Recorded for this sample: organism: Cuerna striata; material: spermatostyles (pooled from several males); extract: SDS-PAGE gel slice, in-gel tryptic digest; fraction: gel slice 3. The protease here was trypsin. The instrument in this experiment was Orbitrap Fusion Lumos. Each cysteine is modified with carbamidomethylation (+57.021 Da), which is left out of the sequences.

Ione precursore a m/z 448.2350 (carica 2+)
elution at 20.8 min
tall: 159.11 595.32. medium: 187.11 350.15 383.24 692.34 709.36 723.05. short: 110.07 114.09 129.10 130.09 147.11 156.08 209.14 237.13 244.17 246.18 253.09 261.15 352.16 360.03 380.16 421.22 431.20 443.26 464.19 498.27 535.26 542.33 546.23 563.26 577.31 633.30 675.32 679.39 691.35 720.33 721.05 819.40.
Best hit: SVNPDHVK (prob. 0.99)
Measured neutral mass: 894.455 Da | Order not fixed by the main ion series: S1-V2
Peak assignments: 110.07: imm(H), 129.10: y1-18, 130.09: y1-17, 147.11: y1, 159.11: a2, 187.11: b2, 209.14: int. HV-28, 237.13: int. HV, 246.18: y2, 253.09: int. DH, 350.15: int. PDH, 352.16: int. DHV, 383.24: y3, 464.19: int. NPDH, 498.27: y4, 577.31: y5-18, 595.32: y5, 691.35: y6-18, 692.34: y6-17, 709.36: y6